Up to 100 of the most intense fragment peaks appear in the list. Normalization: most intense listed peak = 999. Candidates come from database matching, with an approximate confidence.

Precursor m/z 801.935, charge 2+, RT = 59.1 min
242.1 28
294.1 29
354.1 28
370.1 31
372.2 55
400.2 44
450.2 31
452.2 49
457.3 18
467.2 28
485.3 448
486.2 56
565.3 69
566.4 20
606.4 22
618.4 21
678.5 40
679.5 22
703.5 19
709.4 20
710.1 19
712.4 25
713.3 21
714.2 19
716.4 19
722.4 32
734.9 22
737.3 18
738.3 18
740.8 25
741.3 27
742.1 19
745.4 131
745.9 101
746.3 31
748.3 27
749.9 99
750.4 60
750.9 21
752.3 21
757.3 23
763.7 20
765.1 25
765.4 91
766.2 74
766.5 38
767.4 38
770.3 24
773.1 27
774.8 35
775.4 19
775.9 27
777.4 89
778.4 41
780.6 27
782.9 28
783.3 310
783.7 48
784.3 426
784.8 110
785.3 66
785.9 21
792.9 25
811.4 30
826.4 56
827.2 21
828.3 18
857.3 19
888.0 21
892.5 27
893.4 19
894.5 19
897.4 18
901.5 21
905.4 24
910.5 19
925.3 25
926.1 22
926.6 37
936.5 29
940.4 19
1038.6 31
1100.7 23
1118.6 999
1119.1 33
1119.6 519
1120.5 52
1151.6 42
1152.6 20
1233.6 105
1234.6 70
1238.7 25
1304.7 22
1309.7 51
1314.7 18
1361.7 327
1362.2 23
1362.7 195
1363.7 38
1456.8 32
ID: LKGADPEDVILSAFK, almost certain
Monoisotopic mass: 1601.8665 Da
Measured neutral mass: 1601.855 Da
Order not shown by the fragments: P6-E7
Identified fragments: 242.1 b(2)+, 294.1 y(2)+, 370.1 b(4)+, 452.2 y(4)+, 467.2 b(5)-H2O+, 485.3 b(5)+, 486.2 b(5)+ isotope, 678.5 y(6)+, 679.5 y(6)+ isotope, 745.4 y(14)++, 777.4 y(7)+, 778.4 y(7)+ isotope, 826.4 b(8)+, 827.2 b(8)+ isotope, 892.5 y(8)+, 893.4 y(8)+ isotope, 1038.6 b(10)+, 1118.6 y(10)+, 1151.6 b(11)+, 1152.6 b(11)+ isotope, 1233.6 y(11)+, 1234.6 y(11)+ isotope, 1238.7 b(12)+, 1304.7 y(12)+, 1309.7 b(13)+, 1361.7 y(13)+, 1456.8 b(14)+

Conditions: Sample details: organism: Oryzias latipes; material: whole body. enzyme=trypsin. Fragments were measured at unit resolution, so match them within 0.5 m/z.